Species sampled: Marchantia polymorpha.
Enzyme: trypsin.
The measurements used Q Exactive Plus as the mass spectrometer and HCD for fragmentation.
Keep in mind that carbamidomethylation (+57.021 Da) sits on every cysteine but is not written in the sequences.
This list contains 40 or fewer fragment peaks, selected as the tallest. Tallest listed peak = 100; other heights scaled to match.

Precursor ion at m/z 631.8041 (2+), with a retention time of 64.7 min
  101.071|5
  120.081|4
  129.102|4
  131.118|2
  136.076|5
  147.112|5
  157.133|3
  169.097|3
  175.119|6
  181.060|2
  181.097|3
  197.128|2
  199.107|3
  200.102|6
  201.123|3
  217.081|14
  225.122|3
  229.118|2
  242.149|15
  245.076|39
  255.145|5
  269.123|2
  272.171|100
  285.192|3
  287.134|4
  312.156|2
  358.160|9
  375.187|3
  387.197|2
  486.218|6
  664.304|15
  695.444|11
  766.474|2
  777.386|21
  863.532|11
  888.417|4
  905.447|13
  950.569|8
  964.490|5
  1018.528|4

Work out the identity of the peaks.
y1 (175.119), y2 (272.171), y3 (387.197), y5 (664.304), y6 (777.386), y7 (905.447), y8 (1018.528), b2 (245.076), b3 (358.160), b4 (486.218), y2-NH3 (255.145), y7-NH3 (888.417), a2 (217.081), internal LQ (242.149), immonium Q (101.071), immonium Y (136.076)

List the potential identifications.
DELQLNYDPR (confidence 99%)

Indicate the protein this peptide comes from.
Coatomer subunit alpha (AXG93_3671s1210, A0A176WJ72), residues 1147 to 1156; it is shared, with other genes numbering 1.